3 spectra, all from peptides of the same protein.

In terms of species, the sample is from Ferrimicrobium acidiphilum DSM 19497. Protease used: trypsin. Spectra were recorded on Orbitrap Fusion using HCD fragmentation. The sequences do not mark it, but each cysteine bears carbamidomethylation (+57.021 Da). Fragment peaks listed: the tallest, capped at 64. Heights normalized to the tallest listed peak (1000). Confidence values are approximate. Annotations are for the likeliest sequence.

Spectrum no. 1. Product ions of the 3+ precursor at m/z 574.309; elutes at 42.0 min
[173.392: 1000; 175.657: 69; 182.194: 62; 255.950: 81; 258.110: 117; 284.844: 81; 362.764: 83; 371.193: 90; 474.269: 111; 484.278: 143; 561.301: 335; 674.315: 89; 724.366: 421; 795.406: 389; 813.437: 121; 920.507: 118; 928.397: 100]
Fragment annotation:
b3: 258.110
b4: 371.193
y4: 474.269
b5: 484.278
y5: 561.301
y6: 724.366
y7: 795.406
b8: 813.437
Peptide: AGELILESLAYSAEVR, probability 99%

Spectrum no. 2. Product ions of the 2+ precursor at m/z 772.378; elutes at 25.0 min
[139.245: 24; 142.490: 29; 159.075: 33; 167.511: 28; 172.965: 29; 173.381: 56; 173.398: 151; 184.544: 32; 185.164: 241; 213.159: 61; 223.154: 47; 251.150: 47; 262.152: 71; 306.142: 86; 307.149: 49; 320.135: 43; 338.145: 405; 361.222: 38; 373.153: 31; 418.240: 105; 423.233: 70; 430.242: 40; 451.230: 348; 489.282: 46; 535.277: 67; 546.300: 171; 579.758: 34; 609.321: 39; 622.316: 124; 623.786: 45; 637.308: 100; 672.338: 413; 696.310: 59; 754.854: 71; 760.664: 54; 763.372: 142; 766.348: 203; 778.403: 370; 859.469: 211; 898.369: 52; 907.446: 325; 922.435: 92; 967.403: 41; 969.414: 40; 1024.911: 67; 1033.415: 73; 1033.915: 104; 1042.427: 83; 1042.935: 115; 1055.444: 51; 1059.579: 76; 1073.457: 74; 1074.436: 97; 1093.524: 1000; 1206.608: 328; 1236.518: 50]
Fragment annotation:
int SA: 159.075
int HI-CO: 223.154
int HI: 251.150
b3-H2O: 320.135
b3: 338.145
int WEG: 373.153
a4: 423.233
y4-H2O: 430.242
b4: 451.230
y5: 535.277
y6: 622.316
b5: 637.308
y12(2+): 672.338
precursor-H2O(2+): 763.372
b6: 766.348
y8: 778.403
y9: 907.446
b8: 922.435
y10: 1093.524
y11: 1206.608
Peptide: AEHIWEGVSSATTR, probability 99%

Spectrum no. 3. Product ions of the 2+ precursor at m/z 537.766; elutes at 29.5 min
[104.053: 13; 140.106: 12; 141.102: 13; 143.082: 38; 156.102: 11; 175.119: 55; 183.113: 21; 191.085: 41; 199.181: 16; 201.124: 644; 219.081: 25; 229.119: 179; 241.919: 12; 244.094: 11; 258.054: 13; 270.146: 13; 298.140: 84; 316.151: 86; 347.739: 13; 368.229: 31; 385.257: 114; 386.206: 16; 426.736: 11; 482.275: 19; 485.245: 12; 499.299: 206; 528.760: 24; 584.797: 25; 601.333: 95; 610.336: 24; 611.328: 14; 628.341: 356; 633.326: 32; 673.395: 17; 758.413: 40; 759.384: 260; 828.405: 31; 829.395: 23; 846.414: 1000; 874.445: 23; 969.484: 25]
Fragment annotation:
immonium M: 104.053
y1: 175.119
int SM-CO: 191.085
a2: 201.124
int SM: 219.081
b2: 229.119
int EN: 244.094
b3-H2O: 298.140
b3: 316.151
y3-NH3: 368.229
y3: 385.257
y4-NH3: 482.275
y4: 499.299
precursor-H2O(2+): 528.760
y5-H2O: 610.336
y5: 628.341
y6: 759.384
y7-H2O: 828.405
y7-NH3: 829.395
y7: 846.414
Peptide: DLSMENPIR, probability 99%

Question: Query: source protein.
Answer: Pup--protein ligase (pafA, A0A0D8FXC5).

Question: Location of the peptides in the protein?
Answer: AGELILESLAYSAEVR (87-102), AEHIWEGVSSATTR (178-191), DLSMENPIR (248-256).

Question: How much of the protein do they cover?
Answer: The protein has 457 residues and they cover 39 of them (9%).